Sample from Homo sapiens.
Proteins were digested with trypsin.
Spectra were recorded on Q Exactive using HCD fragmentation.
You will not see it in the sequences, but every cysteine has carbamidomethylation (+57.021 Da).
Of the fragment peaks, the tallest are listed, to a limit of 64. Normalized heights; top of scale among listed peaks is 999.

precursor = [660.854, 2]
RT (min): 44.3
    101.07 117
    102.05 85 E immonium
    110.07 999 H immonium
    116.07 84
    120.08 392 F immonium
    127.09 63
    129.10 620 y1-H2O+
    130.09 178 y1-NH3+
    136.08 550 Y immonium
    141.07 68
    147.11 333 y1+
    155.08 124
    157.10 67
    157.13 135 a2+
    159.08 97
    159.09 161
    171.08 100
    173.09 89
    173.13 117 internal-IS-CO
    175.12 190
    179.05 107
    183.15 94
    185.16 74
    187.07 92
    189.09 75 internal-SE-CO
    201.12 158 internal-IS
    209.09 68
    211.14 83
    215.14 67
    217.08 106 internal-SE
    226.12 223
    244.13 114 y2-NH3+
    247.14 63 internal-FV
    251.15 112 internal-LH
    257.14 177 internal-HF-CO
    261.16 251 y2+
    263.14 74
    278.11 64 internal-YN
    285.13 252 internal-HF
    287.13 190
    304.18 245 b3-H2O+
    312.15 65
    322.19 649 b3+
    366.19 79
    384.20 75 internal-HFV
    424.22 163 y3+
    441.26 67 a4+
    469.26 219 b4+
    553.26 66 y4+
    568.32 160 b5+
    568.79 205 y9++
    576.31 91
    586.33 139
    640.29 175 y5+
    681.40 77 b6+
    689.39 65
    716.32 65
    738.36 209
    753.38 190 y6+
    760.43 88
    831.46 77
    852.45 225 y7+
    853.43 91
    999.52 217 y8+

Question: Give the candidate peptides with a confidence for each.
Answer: ALHFVISEYNK [very high, 99%]

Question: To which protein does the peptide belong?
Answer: Cystatin-SA (CST2, P09228), residues 47 to 57.

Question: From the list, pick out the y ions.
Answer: y1, y2, y3, y4, y5, y6, y7, y8 and y9.